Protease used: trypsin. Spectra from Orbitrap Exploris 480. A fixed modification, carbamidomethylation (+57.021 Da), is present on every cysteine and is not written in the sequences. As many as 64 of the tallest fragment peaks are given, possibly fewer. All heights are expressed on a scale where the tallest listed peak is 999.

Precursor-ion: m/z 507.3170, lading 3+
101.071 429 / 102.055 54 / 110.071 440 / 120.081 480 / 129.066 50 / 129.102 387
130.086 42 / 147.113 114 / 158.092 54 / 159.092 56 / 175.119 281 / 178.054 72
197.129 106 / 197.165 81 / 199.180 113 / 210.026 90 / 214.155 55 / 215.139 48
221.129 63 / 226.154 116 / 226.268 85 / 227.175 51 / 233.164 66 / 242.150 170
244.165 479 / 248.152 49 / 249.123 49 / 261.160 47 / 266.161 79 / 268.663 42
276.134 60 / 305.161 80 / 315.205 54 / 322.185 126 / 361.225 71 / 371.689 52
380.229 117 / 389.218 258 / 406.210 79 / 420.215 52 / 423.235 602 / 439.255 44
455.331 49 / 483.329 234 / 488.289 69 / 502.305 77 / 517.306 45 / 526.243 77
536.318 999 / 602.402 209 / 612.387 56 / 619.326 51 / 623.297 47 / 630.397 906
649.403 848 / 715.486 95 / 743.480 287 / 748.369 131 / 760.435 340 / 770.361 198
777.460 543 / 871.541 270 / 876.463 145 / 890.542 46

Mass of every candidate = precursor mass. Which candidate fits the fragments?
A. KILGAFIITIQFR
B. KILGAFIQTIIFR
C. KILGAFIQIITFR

KILGAFIQIITFR, candidate C. b and y ions matched in the spectrum: 7 for A, 9 for B and 12 for C.

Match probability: 0.99
Assigned peaks: immonium Q at 101.071, immonium F at 120.081, internal GA at 129.066, y1-NH3 at 158.092, y1 at 175.119, internal IT-H2O at 197.129, internal IL-CO at 199.180, internal IQ-CO at 214.155, internal IT at 215.139, internal TF-CO at 221.129, internal IL at 227.175, b5-H2O^2 at 233.164, internal IQ at 242.150, internal TF at 249.123, internal FI at 261.160, y4^2 at 268.663, internal GAF at 276.134, y2-NH3 at 305.161, y2 at 322.185, y6-H2O^2 at 380.229, internal FIQ at 389.218, y3-NH3 at 406.210, y3 at 423.235, a5 at 455.331, b5 at 483.329, internal FIQI at 502.305, y4 at 536.318, a6 at 602.402, b6-H2O at 612.387, b6 at 630.397, y5 at 649.403, a7 at 715.486, b7 at 743.480, y6-NH3 at 760.435, y6 at 777.460, b8 at 871.541, y7 at 890.542
Probable co-eluting peptide: HKEMPFPK, 2+, precursor 507.27. Ions: y1 at 147.113, y2 at 244.165, b2 at 266.161, y4 at 488.289, b4 at 526.243, y5 at 619.326, b5 at 623.297, y6 at 748.369, b6 at 770.361, y7 at 876.463